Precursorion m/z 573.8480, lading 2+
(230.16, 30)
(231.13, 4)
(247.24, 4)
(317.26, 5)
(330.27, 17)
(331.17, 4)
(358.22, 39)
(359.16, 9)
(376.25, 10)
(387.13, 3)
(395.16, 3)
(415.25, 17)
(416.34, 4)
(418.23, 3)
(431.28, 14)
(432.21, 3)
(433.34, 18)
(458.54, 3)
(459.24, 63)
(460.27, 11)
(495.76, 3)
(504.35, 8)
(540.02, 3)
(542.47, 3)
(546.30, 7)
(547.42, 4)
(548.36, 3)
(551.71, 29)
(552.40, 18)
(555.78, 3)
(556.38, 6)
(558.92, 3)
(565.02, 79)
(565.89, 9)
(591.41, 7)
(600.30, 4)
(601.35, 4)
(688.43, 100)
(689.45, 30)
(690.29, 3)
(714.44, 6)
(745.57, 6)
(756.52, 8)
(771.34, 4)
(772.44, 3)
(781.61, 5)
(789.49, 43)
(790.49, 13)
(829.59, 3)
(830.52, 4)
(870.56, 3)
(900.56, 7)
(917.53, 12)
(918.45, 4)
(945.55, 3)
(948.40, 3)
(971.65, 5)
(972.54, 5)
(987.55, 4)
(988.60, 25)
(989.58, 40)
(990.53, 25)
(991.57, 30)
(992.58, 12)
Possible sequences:
* [TMT6plex]-QTPSAGK[TMT6plex] [99%]
Modifications: a TMT 6/10/11-plex tag on the N-terminus and a TMT 6/10/11-plex tag on K7; Formula: C44[13C]8H89N11[15N]2O15; Error: +0.4 ppm; Matched intensity: 57%; Backbone bonds with an ion: 6 of 6; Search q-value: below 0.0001; Protein: Proliferation marker protein Ki-67 (MKI67, P46013); Location: 1774-1780; Precursor neutral mass: 1145.681 Da; Order taken from the database: none
Peaks accounted for:
(230.16, 30) (?)
(231.13, 4) (?)
(247.24, 4) (?)
(317.26, 5) (?)
(330.27, 17) (a1)
(331.17, 4) (?)
(358.22, 39) (b1)
(359.16, 9) (b1 M+1)
(376.25, 10) (y1)
(387.13, 3) (?)
(395.16, 3) (?)
(415.25, 17) (y2-H2O)
(416.34, 4) (?)
(418.23, 3) (?)
(431.28, 14) (a2)
(432.21, 3) (?)
(433.34, 18) (y2)
(458.54, 3) (?)
(459.24, 63) (b2)
(460.27, 11) (b2 M+1)
(495.76, 3) (?)
(504.35, 8) (y3)
(540.02, 3) (?)
(542.47, 3) (?)
(546.30, 7) (?)
(547.42, 4) (?)
(548.36, 3) (?)
(551.71, 29) (?)
(552.40, 18) (?)
(555.78, 3) (?)
(556.38, 6) (b3)
(558.92, 3) (?)
(565.02, 79) (precursor-H2O 2+)
(565.89, 9) (?)
(591.41, 7) (y4)
(600.30, 4) (?)
(601.35, 4) (?)
(688.43, 100) (y5)
(689.45, 30) (y5 M+1)
(690.29, 3) (?)
(714.44, 6) (b5)
(745.57, 6) (?)
(756.52, 8) (?)
(771.34, 4) (b6)
(772.44, 3) (?)
(781.61, 5) (?)
(789.49, 43) (y6)
(790.49, 13) (y6 M+1)
(829.59, 3) (?)
(830.52, 4) (?)
(870.56, 3) (?)
(900.56, 7) (?)
(917.53, 12) (?)
(918.45, 4) (?)
(945.55, 3) (?)
(948.40, 3) (?)
(971.65, 5) (?)
(972.54, 5) (?)
(987.55, 4) (?)
(988.60, 25) (?)
(989.58, 40) (?)
(990.53, 25) (?)
(991.57, 30) (?)
(992.58, 12) (?)

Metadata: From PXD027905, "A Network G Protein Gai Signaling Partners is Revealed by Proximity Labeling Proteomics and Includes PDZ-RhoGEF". The biological source of the sample is Homo sapiens. Reduction with DTT, chloroacetamide alkylation, trypsin digestion, C18 desalting, TMT10plex labeling, pooled, high-pH reversed-phase fractionation into 8 fractions; nano-LC C18 50 cm, Orbitrap Fusion, multinotch SPS-MS3 quantitation. The digestion used trypsin. Spectra from Orbitrap Fusion, fragmentation method CID. Fragment m/z values are accurate only to about 0.5.